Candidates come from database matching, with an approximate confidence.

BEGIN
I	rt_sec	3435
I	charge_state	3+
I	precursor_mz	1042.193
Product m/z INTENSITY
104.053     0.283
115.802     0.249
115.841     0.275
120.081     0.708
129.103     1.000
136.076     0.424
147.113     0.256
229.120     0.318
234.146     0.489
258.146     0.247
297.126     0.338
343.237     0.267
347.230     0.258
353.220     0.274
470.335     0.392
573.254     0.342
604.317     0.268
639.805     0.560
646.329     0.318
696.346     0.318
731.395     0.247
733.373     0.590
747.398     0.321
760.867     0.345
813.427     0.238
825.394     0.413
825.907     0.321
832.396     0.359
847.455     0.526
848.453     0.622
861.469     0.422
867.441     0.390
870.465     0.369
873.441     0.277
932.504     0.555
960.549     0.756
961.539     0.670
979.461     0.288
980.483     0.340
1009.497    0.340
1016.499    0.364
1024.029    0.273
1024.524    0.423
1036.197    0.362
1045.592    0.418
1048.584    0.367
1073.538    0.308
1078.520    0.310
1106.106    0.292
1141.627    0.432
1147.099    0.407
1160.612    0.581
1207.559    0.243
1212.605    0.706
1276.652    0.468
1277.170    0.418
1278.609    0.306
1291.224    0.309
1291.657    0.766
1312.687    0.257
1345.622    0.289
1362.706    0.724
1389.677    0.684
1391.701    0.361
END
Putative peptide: VSEDAAKMFVEALEEIAMDIAKEAADLSK
How sure: 99%
Close rivals: none
Calculated monoisotopic mass: 3123.5356 Da; Explained intensity: 61%; Backbone bonds with an ion: 20 of 28; Taxon: Methanococcus maripaludis; Precursor neutral mass: 3123.557 Da
Annotated peaks:
129.103  y1-H2O
1291.657  y12
1362.706  y13
120.081  imm F
1212.605  y22(2+)
1389.677  b26(2+)
733.373  y7
1160.612  y11
639.805  b12(2+)
932.504  y9
234.146  y2
1276.652  y23(2+)
1024.524  y19(2+)+i
861.469  y8
1045.592  y10
825.394  b15(2+)
1147.099  y21(2+)
867.441  y16(2+)
1036.197  p-H2O(3+)
1391.701  b13
832.396  b8
760.867  b14(2+)
573.254  b6
696.346  b13(2+)
229.120  internal VE
646.329  y12(2+)
1078.520  b10
1073.538  y20(2+)
1278.609  b12
979.461  b9
104.053  imm M
1024.029  y19(2+)
347.230  y3
147.113  y1
258.146  y5-H2O(2+)
1207.559  b11

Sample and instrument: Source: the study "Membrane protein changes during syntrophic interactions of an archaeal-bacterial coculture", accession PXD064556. Species listed for the study: Nitratidesulfovibrio vulgaris str. Hildenborough and Methanococcus maripaludis S2. Sample details: treatment: monoculture; material: whole cells; medium: CCMA medium, anaerobic, 37 °C; time: stationary phase. The peptides come from proteins digested with trypsin. Instrument: Orbitrap Exploris 480, HCD.